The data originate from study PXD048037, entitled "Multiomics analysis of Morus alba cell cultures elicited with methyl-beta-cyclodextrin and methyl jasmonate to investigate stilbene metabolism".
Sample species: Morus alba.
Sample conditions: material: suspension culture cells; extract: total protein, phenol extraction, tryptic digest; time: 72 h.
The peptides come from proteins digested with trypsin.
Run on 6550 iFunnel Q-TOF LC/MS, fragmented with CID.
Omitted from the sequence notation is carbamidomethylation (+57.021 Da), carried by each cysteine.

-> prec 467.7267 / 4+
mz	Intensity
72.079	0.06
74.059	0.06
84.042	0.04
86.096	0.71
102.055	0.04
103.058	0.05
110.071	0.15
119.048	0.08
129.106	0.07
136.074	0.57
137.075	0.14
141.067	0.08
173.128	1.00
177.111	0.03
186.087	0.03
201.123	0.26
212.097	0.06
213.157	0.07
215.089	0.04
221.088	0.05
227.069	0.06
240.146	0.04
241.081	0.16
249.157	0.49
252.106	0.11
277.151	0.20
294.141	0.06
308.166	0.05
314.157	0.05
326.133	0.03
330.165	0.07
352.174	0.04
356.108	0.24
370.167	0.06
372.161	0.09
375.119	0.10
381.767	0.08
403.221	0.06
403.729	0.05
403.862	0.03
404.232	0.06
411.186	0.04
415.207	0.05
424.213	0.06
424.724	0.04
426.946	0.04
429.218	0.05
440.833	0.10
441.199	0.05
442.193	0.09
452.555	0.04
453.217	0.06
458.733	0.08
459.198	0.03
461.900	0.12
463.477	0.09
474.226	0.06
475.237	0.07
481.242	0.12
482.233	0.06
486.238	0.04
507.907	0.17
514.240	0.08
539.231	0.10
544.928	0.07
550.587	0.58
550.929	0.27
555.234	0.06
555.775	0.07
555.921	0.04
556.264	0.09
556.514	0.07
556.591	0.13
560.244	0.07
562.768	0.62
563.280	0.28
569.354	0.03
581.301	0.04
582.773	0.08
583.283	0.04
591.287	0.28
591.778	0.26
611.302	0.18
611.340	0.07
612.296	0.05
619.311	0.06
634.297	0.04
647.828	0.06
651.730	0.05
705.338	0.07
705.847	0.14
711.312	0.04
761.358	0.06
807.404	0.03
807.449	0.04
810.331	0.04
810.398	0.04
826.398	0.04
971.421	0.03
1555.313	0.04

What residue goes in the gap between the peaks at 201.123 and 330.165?
Difference 129.042, in line with glutamate (E) (residue mass 129.043).

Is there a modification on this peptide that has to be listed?
No reportable modification.

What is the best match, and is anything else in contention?
SIEEDIAYHATGDYRK, almost certain

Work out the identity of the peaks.
- 74.06: y1^2+
- 86.10: immonium L/I
- 102.06: immonium E
- 110.07: immonium H
- 136.07: immonium Y
- 173.13: a2
- 201.12: b2
- 330.17: b3
- 441.20: b4-H2O
- 556.59: y14^3+
- 581.30: y4
- 582.77: y10-NH3^2+
- 591.29: y10^2+
- 647.83: y11^2+
- 705.34: y12^2+

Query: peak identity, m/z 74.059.
The signal at m/z 74.059 corresponds to y1^2+, namely the last residue (K), charge 2+.

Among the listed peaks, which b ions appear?
b2 and b3.

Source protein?
Annexin (L484_022108, W9QYY2, Morus notabilis), residues 132 to 147.